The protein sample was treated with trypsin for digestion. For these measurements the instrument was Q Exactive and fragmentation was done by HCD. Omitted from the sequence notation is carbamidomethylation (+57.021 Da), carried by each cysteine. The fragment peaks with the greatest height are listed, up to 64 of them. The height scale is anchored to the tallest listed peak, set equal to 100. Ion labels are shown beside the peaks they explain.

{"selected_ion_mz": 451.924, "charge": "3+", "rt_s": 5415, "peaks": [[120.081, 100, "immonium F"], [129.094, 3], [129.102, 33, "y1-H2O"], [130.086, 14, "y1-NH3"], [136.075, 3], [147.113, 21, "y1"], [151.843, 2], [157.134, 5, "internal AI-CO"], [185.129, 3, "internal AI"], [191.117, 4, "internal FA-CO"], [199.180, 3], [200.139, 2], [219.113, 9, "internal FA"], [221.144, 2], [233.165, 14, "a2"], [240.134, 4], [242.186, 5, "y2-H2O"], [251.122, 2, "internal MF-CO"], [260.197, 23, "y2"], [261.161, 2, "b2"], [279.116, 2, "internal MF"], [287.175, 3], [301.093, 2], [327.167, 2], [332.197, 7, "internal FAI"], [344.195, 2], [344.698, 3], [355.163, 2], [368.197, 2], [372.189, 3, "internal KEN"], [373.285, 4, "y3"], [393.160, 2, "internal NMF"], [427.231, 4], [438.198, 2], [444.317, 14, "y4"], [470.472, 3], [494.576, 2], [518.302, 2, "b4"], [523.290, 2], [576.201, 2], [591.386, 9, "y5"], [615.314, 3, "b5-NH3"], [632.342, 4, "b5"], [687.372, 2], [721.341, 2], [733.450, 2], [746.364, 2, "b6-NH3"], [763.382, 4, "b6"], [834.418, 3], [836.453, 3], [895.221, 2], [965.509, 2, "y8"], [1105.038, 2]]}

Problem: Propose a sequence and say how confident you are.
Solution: FLKENMFAIIK [99%]

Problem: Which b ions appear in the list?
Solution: b2, b4, b5 and b6.

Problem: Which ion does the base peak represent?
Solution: The ion immonium F accounts for m/z 120.081: the immonium ion of phenylalanine.

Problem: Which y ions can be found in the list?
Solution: y1, y2, y3, y4, y5 and y8.